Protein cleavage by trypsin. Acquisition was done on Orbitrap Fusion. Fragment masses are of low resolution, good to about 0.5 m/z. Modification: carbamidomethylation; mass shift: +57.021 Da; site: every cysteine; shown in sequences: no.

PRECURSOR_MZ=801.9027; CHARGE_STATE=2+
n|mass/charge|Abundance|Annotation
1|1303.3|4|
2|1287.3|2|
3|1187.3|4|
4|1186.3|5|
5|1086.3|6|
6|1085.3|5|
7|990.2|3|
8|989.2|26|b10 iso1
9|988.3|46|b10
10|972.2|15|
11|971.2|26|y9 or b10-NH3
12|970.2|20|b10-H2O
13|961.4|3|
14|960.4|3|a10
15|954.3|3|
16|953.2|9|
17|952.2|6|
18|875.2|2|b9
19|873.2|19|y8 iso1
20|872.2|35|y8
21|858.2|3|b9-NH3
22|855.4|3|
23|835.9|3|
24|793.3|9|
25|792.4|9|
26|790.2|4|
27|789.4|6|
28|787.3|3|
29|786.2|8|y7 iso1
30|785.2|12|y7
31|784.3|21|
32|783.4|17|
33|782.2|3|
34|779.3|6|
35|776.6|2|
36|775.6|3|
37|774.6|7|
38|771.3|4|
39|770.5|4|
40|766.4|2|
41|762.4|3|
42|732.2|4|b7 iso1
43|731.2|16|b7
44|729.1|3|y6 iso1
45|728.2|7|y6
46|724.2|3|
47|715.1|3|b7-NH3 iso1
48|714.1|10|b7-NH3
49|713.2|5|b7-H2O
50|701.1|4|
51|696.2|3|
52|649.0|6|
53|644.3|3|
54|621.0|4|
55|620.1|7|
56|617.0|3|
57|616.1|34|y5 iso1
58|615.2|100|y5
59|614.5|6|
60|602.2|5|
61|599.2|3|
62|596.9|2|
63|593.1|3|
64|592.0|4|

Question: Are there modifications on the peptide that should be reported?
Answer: The answer is no.

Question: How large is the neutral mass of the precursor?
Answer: Subtract 1.00728 from the m/z and multiply the result by 2: 1601.791 Da.

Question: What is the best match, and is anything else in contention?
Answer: DSLTTNVSGIPLDDR (prob. 99%)

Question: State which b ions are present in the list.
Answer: b7, b9 and b10.

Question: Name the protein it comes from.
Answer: 4-(cytidine 5'-diphospho)-2-C-methyl-D-erythritol kinase (KP509_20G004600, A0A8T2SEP5), residues 123 to 137.

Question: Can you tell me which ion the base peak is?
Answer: Peak at m/z 615.2, assigned y5: the last 5 residues (PLDDR), charge 1+.

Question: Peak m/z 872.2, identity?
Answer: The ion at m/z 872.2 is y8, corresponding to the last 8 residues (SGIPLDDR), charge 1+.